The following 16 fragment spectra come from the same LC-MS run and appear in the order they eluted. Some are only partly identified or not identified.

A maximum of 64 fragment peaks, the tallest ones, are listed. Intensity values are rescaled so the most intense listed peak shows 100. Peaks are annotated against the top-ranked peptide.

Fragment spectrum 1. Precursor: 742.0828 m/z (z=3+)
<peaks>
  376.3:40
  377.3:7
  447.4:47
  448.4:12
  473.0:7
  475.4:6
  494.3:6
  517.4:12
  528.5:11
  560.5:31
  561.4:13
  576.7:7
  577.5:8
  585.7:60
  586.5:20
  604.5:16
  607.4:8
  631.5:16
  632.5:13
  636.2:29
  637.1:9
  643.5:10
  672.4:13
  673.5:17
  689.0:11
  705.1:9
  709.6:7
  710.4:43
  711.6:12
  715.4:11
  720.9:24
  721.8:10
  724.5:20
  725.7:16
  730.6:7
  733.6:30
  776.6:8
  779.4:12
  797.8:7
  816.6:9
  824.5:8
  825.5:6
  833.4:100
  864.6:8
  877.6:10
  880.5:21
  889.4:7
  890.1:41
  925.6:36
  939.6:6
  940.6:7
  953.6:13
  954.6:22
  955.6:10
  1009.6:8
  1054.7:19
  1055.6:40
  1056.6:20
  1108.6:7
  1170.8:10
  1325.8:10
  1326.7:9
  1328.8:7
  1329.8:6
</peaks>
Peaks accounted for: 376.3 is y1, 377.3 is y1+i, 447.4 is y2, 448.4 is y2+i, 560.5 is y3, 561.4 is y3+i, 585.7 is y9^2, 631.5 is y4, 672.4 is b4, 705.1 is b11^2, 724.5 is b12-H2O^2, 733.6 is b12^2, 797.8 is b13^2, 816.6 is y6, 833.4 is b14^2, 880.5 is b15-H2O^2, 889.4 is b15^2, 953.6 is b7, 1054.7 is b8, 1170.8 is y9
Putative peptide: [TMT6plex]-EQGQAPITPQQ[Deamidated]GQALAK[TMT6plex] - 40%; alternatively [TMT6plex]-EQGQAPITPQ[Deamidated]QGQALAK[TMT6plex] - 25%; alternatively [TMT6plex]-EQGQ[Deamidated]APITPQQGQALAK[TMT6plex] - 15%; alternatively [TMT6plex]-EQ[Deamidated]GQAPITPQQGQALAK[TMT6plex] - 15%
Protein match: Rho-related GTP-binding protein RhoG (RHOG, P84095)
Protein's organism: Homo sapiens

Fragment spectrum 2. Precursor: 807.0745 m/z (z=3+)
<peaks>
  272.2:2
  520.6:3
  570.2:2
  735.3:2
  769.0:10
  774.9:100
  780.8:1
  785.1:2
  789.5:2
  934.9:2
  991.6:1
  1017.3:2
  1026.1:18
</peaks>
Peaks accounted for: 272.2 is y2, 520.6 is b7^2, 735.3 is b11^2, 774.9 is prec-H3PO4^3
Putative peptide: [TMT6plex]-RPGQSFHVNSEVNSVLS[Phospho]PR - 40%; alternatively [TMT6plex]-RPGQSFHVNS[Phospho]EVNSVLSPR - 15%; alternatively [TMT6plex]-RPGQSFHVNSEVNS[Phospho]VLSPR - 10%

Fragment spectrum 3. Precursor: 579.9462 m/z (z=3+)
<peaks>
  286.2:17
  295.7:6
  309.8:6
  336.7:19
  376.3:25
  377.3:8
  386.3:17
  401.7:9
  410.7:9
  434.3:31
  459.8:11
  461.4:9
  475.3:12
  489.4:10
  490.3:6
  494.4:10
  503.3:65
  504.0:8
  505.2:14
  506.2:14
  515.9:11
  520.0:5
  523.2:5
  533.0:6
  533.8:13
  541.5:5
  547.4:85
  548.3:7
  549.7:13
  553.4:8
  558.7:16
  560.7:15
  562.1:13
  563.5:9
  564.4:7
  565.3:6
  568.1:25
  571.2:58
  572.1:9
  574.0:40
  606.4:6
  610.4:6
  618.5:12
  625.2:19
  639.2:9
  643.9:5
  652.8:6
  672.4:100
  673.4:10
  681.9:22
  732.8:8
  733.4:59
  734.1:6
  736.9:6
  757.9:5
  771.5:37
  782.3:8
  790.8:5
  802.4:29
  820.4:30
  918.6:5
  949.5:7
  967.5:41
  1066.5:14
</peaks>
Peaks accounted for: 286.2 is y4^2, 336.7 is y5^2, 386.3 is y6^2, 434.3 is y3, 459.8 is y7^2, 475.3 is b6-H2O^2, 494.4 is y8-H2O^2, 503.3 is y8^2, 505.2 is b2, 533.8 is b7^2, 553.4 is y4-H2O, 560.7 is y9^2, 571.2 is y4, 572.1 is y4+i, 574.0 is prec-H2O^3, 618.5 is b3, 643.9 is b9-H2O^2, 652.8 is b9^2, 672.4 is y5, 673.4 is y5+i, 732.8 is b10^2, 733.4 is b4, 771.5 is y6, 782.3 is b11^2, 802.4 is b5-H2O, 820.4 is b5, 918.6 is y7, 949.5 is b6-H2O, 967.5 is b6, 1066.5 is b7
Putative peptide: [TMT6plex]-DC[Carbamidomethyl]IDSFVTHC[Carbamidomethyl]VR - 99%
Modifications: a TMT 6/10/11-plex tag on the N-terminus, carbamidomethylation on C2 and carbamidomethylation on C10
Chemical formula: C70[13C]4H117N20[15N]O23S2
Precursor error: -0.5 ppm
Protein match: N-alpha-acetyltransferase 35, NatC auxiliary subunit (NAA35, Q5VZE5)
Protein's organism: Homo sapiens

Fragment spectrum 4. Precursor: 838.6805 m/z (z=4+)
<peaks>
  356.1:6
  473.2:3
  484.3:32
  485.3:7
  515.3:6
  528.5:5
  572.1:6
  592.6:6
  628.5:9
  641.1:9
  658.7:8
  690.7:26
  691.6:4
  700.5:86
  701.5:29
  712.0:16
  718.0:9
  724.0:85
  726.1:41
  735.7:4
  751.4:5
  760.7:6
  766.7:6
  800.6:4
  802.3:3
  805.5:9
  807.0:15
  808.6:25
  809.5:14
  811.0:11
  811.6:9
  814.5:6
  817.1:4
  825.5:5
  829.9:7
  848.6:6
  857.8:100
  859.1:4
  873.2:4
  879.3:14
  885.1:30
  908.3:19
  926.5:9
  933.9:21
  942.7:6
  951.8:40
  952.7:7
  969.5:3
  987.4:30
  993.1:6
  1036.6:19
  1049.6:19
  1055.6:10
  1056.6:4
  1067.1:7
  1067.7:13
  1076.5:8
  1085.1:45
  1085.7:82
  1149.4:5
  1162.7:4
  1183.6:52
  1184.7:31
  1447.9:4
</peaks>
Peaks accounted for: none
Putative peptide: no peptide assigned

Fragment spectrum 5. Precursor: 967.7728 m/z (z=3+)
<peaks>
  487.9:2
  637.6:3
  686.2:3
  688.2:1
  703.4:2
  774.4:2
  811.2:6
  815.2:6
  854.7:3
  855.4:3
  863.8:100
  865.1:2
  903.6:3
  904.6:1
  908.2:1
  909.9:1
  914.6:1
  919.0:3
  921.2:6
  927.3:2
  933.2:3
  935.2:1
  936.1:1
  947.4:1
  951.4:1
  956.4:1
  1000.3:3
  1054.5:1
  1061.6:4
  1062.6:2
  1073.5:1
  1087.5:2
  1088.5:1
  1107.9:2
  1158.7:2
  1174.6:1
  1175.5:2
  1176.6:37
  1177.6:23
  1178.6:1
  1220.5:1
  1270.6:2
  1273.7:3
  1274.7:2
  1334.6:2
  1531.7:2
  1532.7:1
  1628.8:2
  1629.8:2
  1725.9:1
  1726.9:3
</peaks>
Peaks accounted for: 487.9 is b8^2, 686.2 is b12^2, 815.2 is y14^2, 863.8 is y15^2, 903.6 is b7, 904.6 is b7+i, 921.2 is y16^2, 1000.3 is y18^2, 1061.6 is b9, 1062.6 is b9+i, 1158.7 is b10-H2O, 1176.6 is b10, 1177.6 is b10+i, 1273.7 is b11, 1274.7 is b11+i, 1531.7 is y13, 1532.7 is y13+i, 1725.9 is y15
Putative peptide: [TMT6plex]-STLGDAEASDPPPPYSDFHPNNQES - 90%
Modifications: a TMT 6/10/11-plex tag on the N-terminus
Chemical formula: C122[13C]4H182N31[15N]O47
Precursor error: +0.9 ppm
Protein match: BRISC complex subunit Abraxas 2 (ABRAXAS2, Q15018)
Protein's organism: Homo sapiens

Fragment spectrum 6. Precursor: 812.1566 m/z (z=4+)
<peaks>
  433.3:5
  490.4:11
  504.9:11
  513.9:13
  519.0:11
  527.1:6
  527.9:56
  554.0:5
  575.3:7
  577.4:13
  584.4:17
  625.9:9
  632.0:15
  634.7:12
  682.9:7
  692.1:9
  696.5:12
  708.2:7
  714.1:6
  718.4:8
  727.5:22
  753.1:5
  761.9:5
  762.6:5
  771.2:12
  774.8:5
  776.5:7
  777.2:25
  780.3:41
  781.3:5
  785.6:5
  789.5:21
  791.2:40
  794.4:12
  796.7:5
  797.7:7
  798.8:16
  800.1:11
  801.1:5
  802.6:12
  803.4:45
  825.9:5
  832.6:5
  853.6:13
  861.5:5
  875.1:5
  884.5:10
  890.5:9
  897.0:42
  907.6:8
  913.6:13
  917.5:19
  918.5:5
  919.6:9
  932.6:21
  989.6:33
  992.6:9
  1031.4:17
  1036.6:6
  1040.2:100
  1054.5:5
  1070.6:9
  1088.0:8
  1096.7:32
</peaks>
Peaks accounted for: 490.4 is y3, 527.9 is b6^2, 554.0 is y10^2, 577.4 is y4, 584.4 is b7^2, 632.0 is y11^2, 692.1 is b9^2, 696.5 is y12^2, 727.5 is b10^2, 771.2 is b11^2 or y20-H2O^3, 789.5 is y13^2, 802.6 is b4, 853.6 is y14^2, 897.0 is y15^2, 917.5 is b5, 918.5 is b5+i, 932.6 is y16^2, 989.6 is y17^2, 992.6 is b14^2 or y9-NH3, 1036.6 is b6-H2O, 1040.2 is y18^2, 1054.5 is b6, 1070.6 is b15^2, 1096.7 is y19^2
Putative peptide: [TMT6plex]-VYYFN[Deamidated]HITNASQWERPSGNSSSGGK[TMT6plex] - 85%
Modifications: a TMT 6/10/11-plex tag on the N-terminus, deamidation on N5 and a TMT 6/10/11-plex tag on K25
Chemical formula: C138[13C]8H215N37[15N]2O45
Precursor error: +0.9 ppm
Protein match: Peptidyl-prolyl cis-trans isomerase NIMA-interacting 1 (PIN1, Q13526)
Protein's organism: Homo sapiens

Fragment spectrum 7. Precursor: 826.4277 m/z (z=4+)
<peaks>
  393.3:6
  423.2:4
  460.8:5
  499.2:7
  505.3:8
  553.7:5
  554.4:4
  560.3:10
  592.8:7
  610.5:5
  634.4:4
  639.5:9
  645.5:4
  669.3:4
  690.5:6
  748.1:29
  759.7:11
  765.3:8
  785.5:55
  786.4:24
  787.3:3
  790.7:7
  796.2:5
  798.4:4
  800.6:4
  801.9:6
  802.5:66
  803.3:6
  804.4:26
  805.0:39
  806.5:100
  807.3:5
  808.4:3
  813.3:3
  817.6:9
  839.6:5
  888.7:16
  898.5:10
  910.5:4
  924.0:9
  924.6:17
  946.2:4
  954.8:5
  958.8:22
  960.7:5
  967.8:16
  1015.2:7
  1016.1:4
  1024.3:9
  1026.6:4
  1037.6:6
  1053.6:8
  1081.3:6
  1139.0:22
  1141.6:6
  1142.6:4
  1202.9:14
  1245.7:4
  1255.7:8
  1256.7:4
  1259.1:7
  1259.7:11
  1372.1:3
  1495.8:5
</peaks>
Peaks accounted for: 393.3 is y6^2, 423.2 is y3, 560.3 is y4, 690.5 is b9^2, 748.1 is b10^2, 759.7 is b18^3, 785.5 is y6, 786.4 is y6+i, 802.5 is b19^3, 804.4 is b11^2 or b5-NH3, 888.7 is b13^2, 898.5 is y7, 924.0 is b14^2, 958.8 is b15-H2O^2, 967.8 is b15^2, 1024.3 is b16^2, 1026.6 is y8, 1081.3 is b17^2, 1139.0 is b18^2, 1141.6 is y9, 1142.6 is y9+i, 1202.9 is b19^2, 1255.7 is y10, 1256.7 is y10+i, 1259.1 is b20^2
Putative peptide: [TMT6plex]-NRPSHVWLC[Carbamidomethyl]DLPAASLNDQLPQHTFR selected as M+1 - 95%
Modifications: a TMT 6/10/11-plex tag on the N-terminus and carbamidomethylation on C9
Chemical formula: C143[13C]4H226N43[15N]O41S
Protein match: Geranylgeranyl transferase type-2 subunit alpha (RABGGTA, Q92696)
Protein's organism: Homo sapiens

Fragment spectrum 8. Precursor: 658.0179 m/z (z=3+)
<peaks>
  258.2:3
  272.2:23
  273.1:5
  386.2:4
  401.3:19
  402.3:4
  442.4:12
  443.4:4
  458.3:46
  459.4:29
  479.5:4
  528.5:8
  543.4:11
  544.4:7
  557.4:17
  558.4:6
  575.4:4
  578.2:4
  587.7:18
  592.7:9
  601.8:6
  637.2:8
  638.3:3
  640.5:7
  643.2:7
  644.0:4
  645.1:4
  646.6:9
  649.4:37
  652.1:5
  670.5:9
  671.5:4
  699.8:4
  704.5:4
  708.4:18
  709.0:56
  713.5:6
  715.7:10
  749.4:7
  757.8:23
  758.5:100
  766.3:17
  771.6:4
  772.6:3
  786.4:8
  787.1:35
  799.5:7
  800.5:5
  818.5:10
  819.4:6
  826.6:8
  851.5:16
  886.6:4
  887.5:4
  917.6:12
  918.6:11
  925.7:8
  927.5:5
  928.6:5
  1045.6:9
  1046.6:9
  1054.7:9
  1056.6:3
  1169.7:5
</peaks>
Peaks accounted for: 272.2 is y2, 401.3 is y3, 402.3 is y3+i, 458.3 is y4, 528.5 is y9^2, 557.4 is y5, 558.4 is y5+i, 575.4 is b3, 587.7 is b8^2, 670.5 is y6, 671.5 is y6+i, 704.5 is b4, 708.4 is b10^2, 757.8 is b11^2, 786.4 is b12^2, 799.5 is y7, 818.5 is b5, 819.4 is b5+i, 917.6 is b6, 927.5 is y8, 1045.6 is b7
Putative peptide: [TMT6plex]-TMLENVQQELVGEPR - 99%
Modifications: a TMT 6/10/11-plex tag on the N-terminus
Chemical formula: C81[13C]4H143N22[15N]O28S
Precursor error: +1.0 ppm
Protein match: Selenocysteine insertion sequence-binding protein 2 (SECISBP2, Q96T21)
Protein's organism: Homo sapiens

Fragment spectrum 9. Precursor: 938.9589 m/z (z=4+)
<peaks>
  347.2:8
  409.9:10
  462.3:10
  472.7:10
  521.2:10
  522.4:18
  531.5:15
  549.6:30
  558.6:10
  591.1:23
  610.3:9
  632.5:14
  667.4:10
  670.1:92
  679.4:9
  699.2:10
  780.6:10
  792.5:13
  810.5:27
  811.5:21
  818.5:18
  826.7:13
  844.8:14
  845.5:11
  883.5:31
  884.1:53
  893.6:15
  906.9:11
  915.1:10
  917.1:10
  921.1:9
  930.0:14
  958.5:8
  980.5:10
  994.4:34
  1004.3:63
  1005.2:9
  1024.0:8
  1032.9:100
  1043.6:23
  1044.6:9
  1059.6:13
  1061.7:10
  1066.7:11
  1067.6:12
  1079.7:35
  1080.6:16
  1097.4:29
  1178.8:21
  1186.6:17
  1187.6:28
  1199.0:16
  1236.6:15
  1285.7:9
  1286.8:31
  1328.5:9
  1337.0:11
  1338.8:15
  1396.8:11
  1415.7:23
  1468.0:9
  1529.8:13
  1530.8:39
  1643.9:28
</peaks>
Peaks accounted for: none
Putative peptide: unknown

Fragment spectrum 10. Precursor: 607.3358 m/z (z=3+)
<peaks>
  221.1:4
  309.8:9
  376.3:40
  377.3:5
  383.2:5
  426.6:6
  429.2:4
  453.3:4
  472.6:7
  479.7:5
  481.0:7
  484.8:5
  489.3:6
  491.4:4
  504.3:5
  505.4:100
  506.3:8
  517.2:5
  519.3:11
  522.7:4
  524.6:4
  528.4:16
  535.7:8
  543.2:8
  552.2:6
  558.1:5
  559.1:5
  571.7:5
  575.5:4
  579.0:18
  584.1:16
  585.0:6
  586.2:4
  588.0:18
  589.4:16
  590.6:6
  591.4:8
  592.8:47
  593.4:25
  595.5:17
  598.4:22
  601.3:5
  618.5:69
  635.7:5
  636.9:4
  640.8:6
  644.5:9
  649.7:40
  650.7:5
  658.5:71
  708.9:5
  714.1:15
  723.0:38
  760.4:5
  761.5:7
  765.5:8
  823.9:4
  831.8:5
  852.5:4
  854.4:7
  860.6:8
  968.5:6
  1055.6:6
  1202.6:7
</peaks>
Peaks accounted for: 309.8 is y3^2, 376.3 is y1, 377.3 is y1+i, 484.8 is b9^2, 505.4 is y2, 506.3 is y2+i, 519.3 is b10-H2O^2, 528.4 is b10^2, 592.8 is b11-H2O^2, 618.5 is y3, 649.7 is b12-H2O^2, 658.5 is b12^2, 714.1 is b13-H2O^2, 723.0 is b13^2, 765.5 is y4, 852.5 is y5, 854.4 is b8, 968.5 is b9, 1055.6 is b10, 1202.6 is b11
Putative peptide: NVHFASVVNSFIEK[TMT6plex] - 80%

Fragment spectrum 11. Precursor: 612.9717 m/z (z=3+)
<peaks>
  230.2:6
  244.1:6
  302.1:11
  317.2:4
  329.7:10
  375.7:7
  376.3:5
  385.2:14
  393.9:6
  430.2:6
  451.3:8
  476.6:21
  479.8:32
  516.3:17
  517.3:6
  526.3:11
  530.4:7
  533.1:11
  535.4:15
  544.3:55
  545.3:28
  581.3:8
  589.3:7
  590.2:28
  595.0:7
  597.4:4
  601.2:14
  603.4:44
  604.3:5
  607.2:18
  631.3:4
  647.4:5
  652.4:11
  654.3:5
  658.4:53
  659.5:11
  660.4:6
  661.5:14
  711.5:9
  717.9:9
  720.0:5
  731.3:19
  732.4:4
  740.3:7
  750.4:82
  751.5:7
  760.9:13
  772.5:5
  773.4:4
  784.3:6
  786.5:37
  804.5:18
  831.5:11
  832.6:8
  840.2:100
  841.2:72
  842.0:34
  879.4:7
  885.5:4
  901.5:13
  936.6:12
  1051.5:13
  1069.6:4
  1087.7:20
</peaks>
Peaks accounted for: 317.2 is a1, 329.7 is b4^2, 385.2 is y3, 479.8 is b7^2, 516.3 is y4, 526.3 is y9^2, 535.4 is b8-H2O^2, 544.3 is b8^2, 581.3 is y10-H2O^2, 590.2 is y10^2, 603.4 is y5, 604.3 is y5+i, 607.2 is prec-H2O^3, 652.4 is b10-H2O^2, 658.4 is b4, 659.5 is b4+i, 661.5 is b10^2, 717.9 is b11-H2O^2, 750.4 is y6, 751.5 is y6+i, 786.5 is b5, 879.4 is y7, 901.5 is b6, 936.6 is y8, 1051.5 is y9, 1069.6 is b8-H2O, 1087.7 is b8
Putative peptide: [TMT6plex]-DSLLQDGEFSMD[Dehydrated]LR - 45%; alternatively [TMT6plex]-DSLLQDGEFS[Dehydrated]MDLR - 15%

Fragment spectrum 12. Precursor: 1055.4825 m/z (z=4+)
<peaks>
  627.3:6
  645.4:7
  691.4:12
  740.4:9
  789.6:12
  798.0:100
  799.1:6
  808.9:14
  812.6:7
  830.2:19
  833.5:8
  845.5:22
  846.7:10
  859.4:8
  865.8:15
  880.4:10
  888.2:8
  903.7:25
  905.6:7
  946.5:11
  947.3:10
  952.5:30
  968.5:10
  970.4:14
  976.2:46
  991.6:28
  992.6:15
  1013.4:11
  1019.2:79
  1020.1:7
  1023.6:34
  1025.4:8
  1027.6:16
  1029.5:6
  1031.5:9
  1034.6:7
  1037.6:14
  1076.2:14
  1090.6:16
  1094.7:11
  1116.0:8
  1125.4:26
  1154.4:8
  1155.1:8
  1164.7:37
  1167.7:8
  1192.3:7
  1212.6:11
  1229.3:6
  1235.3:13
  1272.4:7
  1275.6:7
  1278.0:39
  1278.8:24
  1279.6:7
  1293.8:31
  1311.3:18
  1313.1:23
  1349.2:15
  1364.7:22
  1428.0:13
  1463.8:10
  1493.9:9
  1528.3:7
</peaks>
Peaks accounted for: 627.3 is y5-H2O, 645.4 is y5, 740.4 is b10^2 or y6-H2O, 798.0 is b11^2, 808.9 is b18^3, 845.5 is y7, 846.7 is b12^2 or b19^3, 880.4 is b20^3, 905.6 is b5-NH3, 952.5 is b22^3, 968.5 is b14^2, 976.2 is b23^3, 992.6 is y8, 1019.2 is b24^3, 1034.6 is b6-NH3, 1090.6 is b16^2, 1155.1 is b17^2, 1164.7 is y10, 1212.6 is b18^2, 1235.3 is b30^3, 1275.6 is y11-H2O, 1293.8 is y11, 1311.3 is b20-H2O^2 or b32^3, 1313.1 is y23^2, 1349.2 is b33^3, 1364.7 is y12, 1428.0 is b22^2, 1463.8 is b23^2, 1493.9 is y13, 1528.3 is b24^2
Putative peptide: [TMT6plex]-RPWRPEEAVEDPDEEDEDNTSEAEN[Deamidated]GFSLEEVLR - 95%
Modifications: a TMT 6/10/11-plex tag on the N-terminus and deamidation on N25
Chemical formula: C175[13C]4H269N46[15N]O71
Precursor error: +0.5 ppm
Protein match: CCAAT/enhancer-binding protein zeta (CEBPZ, Q03701)
Protein's organism: Homo sapiens

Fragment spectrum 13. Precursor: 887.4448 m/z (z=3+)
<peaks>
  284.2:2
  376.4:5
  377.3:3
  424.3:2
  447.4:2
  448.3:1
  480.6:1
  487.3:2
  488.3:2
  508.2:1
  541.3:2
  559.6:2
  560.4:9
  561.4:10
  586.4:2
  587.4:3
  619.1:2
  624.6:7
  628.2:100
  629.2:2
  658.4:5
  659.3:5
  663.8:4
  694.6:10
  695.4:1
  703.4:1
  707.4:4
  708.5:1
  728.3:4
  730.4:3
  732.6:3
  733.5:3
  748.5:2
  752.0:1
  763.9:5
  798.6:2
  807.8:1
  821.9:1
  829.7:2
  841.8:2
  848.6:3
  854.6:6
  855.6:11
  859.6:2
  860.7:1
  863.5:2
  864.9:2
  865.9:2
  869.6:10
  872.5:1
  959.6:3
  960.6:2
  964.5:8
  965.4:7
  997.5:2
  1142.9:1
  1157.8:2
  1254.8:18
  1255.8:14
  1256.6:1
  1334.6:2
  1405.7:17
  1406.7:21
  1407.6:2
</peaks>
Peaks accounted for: 376.4 is y1, 560.4 is b3, 628.2 is y9^2, 694.6 is b11-H2O^2, 707.4 is b4, 708.5 is b4+i, 730.4 is y4-NH3, 848.6 is y14^2, 959.6 is y6, 960.6 is y6+i, 964.5 is b6, 1254.8 is y9, 1255.8 is y9+i, 1405.7 is b11
Putative peptide: [TMT6plex]-GLC[Carbamidomethyl]FPC[Carbamidomethyl]PGESAPPTPDLEEK[TMT6plex] selected as M+1 - 90%
Modifications: a TMT 6/10/11-plex tag on the N-terminus, carbamidomethylation on C3, carbamidomethylation on C6 and a TMT 6/10/11-plex tag on K20
Chemical formula: C111[13C]8H185N25[15N]2O37S2
Protein match: Small VCP/p97-interacting protein (SVIP, Q8NHG7)
Protein's organism: Homo sapiens

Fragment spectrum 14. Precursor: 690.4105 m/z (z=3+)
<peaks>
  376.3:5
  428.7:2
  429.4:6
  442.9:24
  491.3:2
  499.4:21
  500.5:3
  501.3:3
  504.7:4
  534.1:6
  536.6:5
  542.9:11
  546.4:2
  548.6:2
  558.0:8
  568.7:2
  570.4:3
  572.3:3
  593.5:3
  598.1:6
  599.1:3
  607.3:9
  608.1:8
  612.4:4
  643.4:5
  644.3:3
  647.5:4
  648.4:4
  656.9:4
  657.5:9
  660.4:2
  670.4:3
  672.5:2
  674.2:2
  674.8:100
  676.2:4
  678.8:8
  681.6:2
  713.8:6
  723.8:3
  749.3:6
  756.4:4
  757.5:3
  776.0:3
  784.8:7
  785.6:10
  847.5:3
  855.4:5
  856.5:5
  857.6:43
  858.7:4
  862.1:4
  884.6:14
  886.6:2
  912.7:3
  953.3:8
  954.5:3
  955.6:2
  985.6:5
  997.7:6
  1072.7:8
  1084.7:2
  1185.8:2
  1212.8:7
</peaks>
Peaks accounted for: 376.3 is y1, 558.0 is y8^2, 657.5 is y4, 857.6 is y6 or b7, 884.6 is y15^2
Putative peptide: [TMT6plex]-AISAPTSPTRLSHSGK[TMT6plex] selected as M+1 - 40%; alternatively [TMT6plex]-AGAEREATGVVRPVAK[TMT6plex] - 15%

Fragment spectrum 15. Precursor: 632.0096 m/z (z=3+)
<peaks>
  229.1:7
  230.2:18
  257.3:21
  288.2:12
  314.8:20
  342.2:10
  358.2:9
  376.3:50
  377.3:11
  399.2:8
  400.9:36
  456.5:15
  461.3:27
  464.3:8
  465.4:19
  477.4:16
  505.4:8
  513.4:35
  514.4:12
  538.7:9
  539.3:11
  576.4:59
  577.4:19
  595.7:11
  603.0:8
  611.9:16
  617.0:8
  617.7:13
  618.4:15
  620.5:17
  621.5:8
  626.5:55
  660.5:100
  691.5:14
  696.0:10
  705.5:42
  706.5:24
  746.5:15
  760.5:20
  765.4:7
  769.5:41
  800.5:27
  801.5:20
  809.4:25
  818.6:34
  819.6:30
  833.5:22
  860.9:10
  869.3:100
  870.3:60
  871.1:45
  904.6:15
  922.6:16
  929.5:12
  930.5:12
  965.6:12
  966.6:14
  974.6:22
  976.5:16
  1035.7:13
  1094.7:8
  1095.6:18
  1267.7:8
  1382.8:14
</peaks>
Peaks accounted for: 257.3 is y2^2, 314.8 is y3^2, 358.2 is y1-H2O, 376.3 is y1, 377.3 is y1+i, 400.9 is y5^2, 464.3 is b2, 465.4 is y6^2, 513.4 is y2, 514.4 is y2+i, 576.4 is b8^2, 595.7 is y8^2, 691.5 is b10^2, 705.5 is b4, 706.5 is b4+i, 800.5 is y5 or b5-H2O, 818.6 is b5, 929.5 is y6, 965.6 is b6, 1094.7 is b7
Putative peptide: [TMT6plex]-SFLQLFEGDDHK[TMT6plex] - 99%
Modifications: a TMT 6/10/11-plex tag on the N-terminus and a TMT 6/10/11-plex tag on K12
Chemical formula: C81[13C]8H134N18[15N]2O25
Precursor error: +1.7 ppm
Protein match: Adenylosuccinate lyase (ADSL, P30566)
Protein's organism: Homo sapiens

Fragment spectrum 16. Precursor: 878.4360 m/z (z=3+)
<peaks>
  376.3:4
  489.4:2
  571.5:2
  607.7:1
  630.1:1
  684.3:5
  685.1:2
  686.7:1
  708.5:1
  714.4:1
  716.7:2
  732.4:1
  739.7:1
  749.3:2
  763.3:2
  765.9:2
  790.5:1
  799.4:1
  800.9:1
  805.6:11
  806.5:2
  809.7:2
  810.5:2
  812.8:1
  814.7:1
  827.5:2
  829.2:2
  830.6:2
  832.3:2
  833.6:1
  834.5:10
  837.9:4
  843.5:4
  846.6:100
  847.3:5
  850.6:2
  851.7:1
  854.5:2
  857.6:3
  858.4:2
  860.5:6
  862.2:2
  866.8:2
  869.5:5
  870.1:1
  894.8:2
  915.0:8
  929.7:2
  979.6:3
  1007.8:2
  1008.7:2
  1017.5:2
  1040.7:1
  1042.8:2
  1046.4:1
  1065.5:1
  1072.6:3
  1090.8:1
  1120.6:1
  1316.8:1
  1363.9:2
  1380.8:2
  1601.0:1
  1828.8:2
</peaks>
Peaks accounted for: 376.3 is y1, 684.3 is b11^2, 805.6 is y5, 806.5 is y5+i, 809.7 is b5, 810.5 is b5+i, 915.0 is b15^2, 979.6 is b7
Putative peptide: [TMT6plex]-YAAC[Carbamidomethyl]NAVGQMAT[Formyl]DFAPGFQK[TMT6plex] - 35%

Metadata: Sample organism: Homo sapiens. Experimental condition: run type: fraction series; strain: Jurkat; material: cells; health: T-cell acute lymphoblastic leukemia cell line; time: 4 hours; tmt channels: vehicle (DMSO) x3, ALV1 1 µM, ALV2 1 µM; fraction: 14. Digestion was done with trypsin. Acquisition details: instrument Orbitrap Fusion Lumos, fragmentation CID. Expect fragment mass errors of up to 0.5 m/z.